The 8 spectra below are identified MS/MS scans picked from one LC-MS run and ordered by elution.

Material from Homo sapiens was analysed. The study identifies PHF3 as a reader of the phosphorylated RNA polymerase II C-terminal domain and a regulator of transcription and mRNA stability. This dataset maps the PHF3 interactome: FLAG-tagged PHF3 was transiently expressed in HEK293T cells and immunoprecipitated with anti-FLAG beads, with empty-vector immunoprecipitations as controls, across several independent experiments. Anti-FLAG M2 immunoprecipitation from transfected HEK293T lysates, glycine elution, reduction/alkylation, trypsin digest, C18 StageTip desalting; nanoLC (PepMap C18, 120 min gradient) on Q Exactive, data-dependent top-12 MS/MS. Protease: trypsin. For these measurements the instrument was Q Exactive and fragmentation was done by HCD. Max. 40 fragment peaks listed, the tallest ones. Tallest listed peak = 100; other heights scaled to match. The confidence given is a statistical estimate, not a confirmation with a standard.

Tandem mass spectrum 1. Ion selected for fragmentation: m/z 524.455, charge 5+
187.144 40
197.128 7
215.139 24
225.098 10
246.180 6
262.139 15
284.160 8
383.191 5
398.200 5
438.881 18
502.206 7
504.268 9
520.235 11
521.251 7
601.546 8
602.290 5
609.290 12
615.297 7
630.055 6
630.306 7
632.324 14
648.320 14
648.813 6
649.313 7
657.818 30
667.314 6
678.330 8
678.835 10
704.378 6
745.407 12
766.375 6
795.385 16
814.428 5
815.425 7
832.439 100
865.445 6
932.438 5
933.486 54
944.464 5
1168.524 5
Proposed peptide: TNSHVKEELEHPGVEHFKEEDK (prob. 0.90)
Share of listed intensity explained: 30%
Ion assignments:
262.139 y2
648.320 y5
795.385 y6
398.200 y6^2
932.438 y7
609.290 y10^2
657.818 y11^2
438.881 y11^3
502.206 y4-H2O
630.306 y5-H2O
648.813 y11-H2O^2
649.313 y11-NH3^2
521.251 b5-H2O
383.191 internal PGVE
667.314 internal PGVEHF

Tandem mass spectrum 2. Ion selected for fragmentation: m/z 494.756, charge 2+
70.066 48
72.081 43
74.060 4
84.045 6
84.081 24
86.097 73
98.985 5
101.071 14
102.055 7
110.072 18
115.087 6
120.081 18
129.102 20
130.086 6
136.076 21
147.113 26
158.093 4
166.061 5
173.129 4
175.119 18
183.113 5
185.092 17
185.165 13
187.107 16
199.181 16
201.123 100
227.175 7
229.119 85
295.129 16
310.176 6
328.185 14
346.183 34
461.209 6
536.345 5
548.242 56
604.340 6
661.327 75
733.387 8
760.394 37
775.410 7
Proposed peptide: DLVLSDGNR (prob. 0.99)
Share of listed intensity explained: 61%
Ion assignments:
175.119 y1
346.183 y3
461.209 y4
548.242 y5
661.327 y6
760.394 y7
229.119 b2
328.185 b3
158.093 y1-NH3
310.176 b3-H2O
201.123 a2
72.081 Imm-V
86.097 Imm-L/I

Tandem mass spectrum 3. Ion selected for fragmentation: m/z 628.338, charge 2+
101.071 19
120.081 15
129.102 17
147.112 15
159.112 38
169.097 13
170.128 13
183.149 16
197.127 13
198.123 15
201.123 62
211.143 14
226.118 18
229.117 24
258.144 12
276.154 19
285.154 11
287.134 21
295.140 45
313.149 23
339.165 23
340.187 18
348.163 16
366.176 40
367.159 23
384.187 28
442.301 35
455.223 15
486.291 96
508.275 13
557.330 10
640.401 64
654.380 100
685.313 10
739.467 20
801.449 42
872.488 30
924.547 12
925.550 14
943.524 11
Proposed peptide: [+42.0106]-GVNAVHWFRK (prob. 0.90)
Share of listed intensity explained: 25%
Ion assignments:
147.112 y1
872.488 y6
943.524 y7
313.149 b3
384.187 b4
129.102 y1-H2O
295.140 b3-H2O
366.176 b4-H2O
367.159 b4-NH3
285.154 a3
120.081 Imm-F

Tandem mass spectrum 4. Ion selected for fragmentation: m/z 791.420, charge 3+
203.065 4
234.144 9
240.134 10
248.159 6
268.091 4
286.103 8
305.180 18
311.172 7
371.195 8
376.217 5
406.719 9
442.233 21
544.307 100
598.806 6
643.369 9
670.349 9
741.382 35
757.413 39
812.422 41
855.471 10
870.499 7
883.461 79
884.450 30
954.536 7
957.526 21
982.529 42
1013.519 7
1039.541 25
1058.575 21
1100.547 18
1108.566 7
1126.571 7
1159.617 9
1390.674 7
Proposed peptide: ERAELAAAAVGSSTTSINVPAAASK (prob. 0.99)
Share of listed intensity explained: 85%
Ion assignments:
234.144 y2
305.180 y3
376.217 y4
544.307 y6
643.369 y7
757.413 y8
870.499 y9
957.526 y10
1058.575 y11
1159.617 y12
670.349 b6
741.382 b7
371.195 b7^2
812.422 b8
406.719 b8^2
883.461 b9
442.233 b9^2
982.529 b10
1039.541 b11
1126.571 b12
1108.566 b12-H2O
598.806 b13-NH3^2
954.536 a10
240.134 internal PAA
311.172 internal NVP

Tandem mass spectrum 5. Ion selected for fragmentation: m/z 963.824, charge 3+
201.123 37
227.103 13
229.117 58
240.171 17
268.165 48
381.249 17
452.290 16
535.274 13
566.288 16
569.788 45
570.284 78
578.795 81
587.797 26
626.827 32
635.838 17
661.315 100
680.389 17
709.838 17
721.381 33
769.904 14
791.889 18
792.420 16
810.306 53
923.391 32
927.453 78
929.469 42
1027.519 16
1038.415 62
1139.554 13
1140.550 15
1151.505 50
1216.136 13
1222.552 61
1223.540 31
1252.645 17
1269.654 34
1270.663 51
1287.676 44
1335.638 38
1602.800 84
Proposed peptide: QVASHVGLHSASIPGILALDLC[+45.9877]PSDTNK (prob. 0.90)
Share of listed intensity explained: 65%
Ion assignments:
661.315 y6
810.306 y7
923.391 y8
1038.415 y9
1151.505 y10
1222.552 y11
1335.638 y12
1602.800 y15
1252.645 y24^2
587.797 b12^2
1287.676 b13
721.381 b15^2
535.274 b11-H2O^2
578.795 b12-H2O^2
1269.654 b13-H2O
1270.663 b13-NH3
635.838 b13-NH3^2
201.123 internal SI
229.117 internal LD
268.165 internal IPG
381.249 internal IPGI

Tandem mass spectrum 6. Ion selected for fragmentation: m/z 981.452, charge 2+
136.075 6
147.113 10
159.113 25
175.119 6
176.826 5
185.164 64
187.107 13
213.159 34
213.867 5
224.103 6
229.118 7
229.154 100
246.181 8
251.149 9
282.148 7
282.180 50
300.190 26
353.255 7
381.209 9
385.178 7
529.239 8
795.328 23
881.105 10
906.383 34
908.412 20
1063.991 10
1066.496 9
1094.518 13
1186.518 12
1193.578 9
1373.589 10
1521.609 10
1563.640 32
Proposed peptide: IVSVGDDQEIHIYDC[+45.9877]PI (prob. 0.90)
Share of listed intensity explained: 70%
Ion assignments:
229.154 y2
906.383 y7
1563.640 y13
213.159 b2
300.190 b3
1193.578 b11
1373.589 y11-H2O
282.180 b3-H2O
185.164 a2
159.113 internal VS-CO
187.107 internal VS
251.149 internal IH
529.239 internal HIYD
136.075 Imm-Y

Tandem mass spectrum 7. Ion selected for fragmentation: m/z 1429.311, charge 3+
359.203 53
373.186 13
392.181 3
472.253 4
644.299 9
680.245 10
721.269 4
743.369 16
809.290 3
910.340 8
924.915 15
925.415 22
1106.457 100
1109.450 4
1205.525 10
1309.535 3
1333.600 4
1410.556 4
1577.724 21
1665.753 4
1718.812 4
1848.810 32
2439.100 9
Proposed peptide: VEYTPYEEGLHSVDVTYDGSPVPSSPFQVPVTEGC[+45.9877]DPSR (prob. 0.90)
Share of listed intensity explained: 88%
Ion assignments:
359.203 y3
680.245 y6
809.290 y7
910.340 y8
1106.457 y10
1205.525 y11
1333.600 y12
1577.724 y14
1848.810 y17
924.915 y17^2
392.181 b3
1718.812 b15
373.186 internal PFQ
472.253 internal PFQV
644.299 internal PSSPFQ
925.415 y17^2+i

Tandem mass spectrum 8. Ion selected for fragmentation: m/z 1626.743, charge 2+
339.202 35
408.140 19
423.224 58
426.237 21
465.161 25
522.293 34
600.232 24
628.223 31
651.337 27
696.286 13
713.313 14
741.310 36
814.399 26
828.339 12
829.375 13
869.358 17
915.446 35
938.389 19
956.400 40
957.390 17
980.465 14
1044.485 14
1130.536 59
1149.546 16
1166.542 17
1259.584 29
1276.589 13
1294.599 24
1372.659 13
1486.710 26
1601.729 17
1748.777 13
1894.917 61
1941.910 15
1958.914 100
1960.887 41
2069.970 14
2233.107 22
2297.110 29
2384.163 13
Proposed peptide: GYEDYLQSPLQPLM[+15.9949]DNLESQTYEVFEK (prob. 0.99)
Share of listed intensity explained: 87%
Ion assignments:
423.224 y3
522.293 y4
651.337 y5
814.399 y6
915.446 y7
1130.536 y9
1259.584 y10
1372.659 y11
1486.710 y12
1601.729 y13
1748.777 y14
1958.914 y16
2297.110 y19
2384.163 y20
465.161 b4
628.223 b5
741.310 b6
869.358 b7
956.400 b8
1166.542 b10
1294.599 b11
1894.917 y16-CH4SO
1941.910 y16-NH3
2069.970 y17-NH3
2233.107 y19-CH4SO
938.389 b8-H2O
1276.589 b11-H2O
600.232 a5
713.313 a6
339.202 internal PLQ
408.140 internal YED
426.237 internal LQSP